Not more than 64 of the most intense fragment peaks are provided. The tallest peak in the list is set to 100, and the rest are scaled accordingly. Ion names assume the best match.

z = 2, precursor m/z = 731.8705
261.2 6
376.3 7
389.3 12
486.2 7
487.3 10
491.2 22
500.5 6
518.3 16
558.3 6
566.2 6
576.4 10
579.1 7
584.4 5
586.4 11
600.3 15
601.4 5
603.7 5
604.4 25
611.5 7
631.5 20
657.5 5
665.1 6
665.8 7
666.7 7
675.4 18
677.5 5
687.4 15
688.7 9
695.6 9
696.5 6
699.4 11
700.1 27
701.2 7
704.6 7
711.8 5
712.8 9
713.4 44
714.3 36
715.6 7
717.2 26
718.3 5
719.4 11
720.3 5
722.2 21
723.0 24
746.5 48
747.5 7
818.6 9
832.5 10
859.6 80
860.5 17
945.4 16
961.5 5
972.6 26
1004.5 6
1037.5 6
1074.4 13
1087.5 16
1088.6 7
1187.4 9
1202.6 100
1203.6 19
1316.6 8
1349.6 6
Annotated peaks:
m/z 389.3: y_3 +LEK
m/z 518.3: y_4 +E
m/z 631.5: y_5 +L
m/z 746.5: y_6 +D
m/z 859.6: y_7 +I
m/z 972.6: y_8 +I
m/z 1087.5: y_9 +D
m/z 1202.6: y_10 +D
m/z 1349.6: y_11 +M(ox)
m/z 675.4: y_11^2
m/z 261.2: b_2 +IM(ox)
m/z 376.3: b_3 +D
m/z 491.2: b_4 +D
m/z 604.4: b_5 +I
m/z 717.2: b_6 +I
m/z 832.5: b_7 +D
m/z 945.4: b_8 +L
m/z 1074.4: b_9 +E
m/z 1187.4: b_10 +L
m/z 1316.6: b_11 +E
m/z 500.5: y_4-18
m/z 586.4: b_5-18
m/z 699.4: b_6-18
m/z 576.4: a_5
m/z 723.0: prec-18^2
m/z 718.3: b_6 13C
m/z 747.5: y_6 13C
m/z 860.5: y_7 13C
m/z 1088.6: y_9 13C
m/z 1203.6: y_10 13C
Possible identities: {"IM(ox)DDIIDLELEK": 0.99}
Chemical formula: C63H107N13O24S
Bonds covered: 11 of 11
Measured neutral mass: 1461.726 Da

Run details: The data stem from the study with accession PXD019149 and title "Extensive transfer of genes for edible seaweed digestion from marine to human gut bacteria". Organism of origin: Bacteroides thetaiotaomicron. Peptides were produced with trypsin as the protease. What were the spectra measured on? LTQ Orbitrap Classic. Low-resolution MS/MS; allow 0.5 m/z on fragment masses.